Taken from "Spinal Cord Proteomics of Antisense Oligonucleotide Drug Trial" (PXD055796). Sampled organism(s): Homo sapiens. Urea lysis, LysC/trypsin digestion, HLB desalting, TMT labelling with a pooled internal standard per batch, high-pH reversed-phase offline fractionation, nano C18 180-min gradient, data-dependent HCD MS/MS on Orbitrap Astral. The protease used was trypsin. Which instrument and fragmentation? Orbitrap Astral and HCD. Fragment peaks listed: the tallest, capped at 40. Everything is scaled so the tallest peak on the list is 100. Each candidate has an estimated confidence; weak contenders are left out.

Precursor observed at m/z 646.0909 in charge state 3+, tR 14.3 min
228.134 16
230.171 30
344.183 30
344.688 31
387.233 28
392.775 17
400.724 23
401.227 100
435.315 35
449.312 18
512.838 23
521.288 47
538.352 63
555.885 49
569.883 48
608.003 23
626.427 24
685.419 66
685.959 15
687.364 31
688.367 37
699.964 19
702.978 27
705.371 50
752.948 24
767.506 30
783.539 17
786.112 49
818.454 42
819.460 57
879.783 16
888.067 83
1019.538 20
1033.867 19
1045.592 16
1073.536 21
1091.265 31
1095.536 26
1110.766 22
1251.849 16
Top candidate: [+304.2071]-RPLILQLIFSK[+304.2071]
Conf.: 0.99
Modified residues: a TMTpro tag on the N-terminus and a TMTpro tag on K11; Matched intensity: 22%; Backbone bonds with an ion: 5 of 10; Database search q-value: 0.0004; Source protein: Dynamin-2 (DNM2, P50570); Taxon: Homo sapiens; Observed mass: 1935.251 Da; Order not shown by the fragments: R1-I4, Q6-L7, S10-K11
Annotated peaks: [(392.775, "b4 2+"), (449.312, "b5 2+"), (538.352, "y2"), (569.883, "b7 2+"), (626.427, "b8 2+"), (685.419, "y3"), (699.964, "b9 2+"), (767.506, "b4-NH3"), (1251.849, "b8")]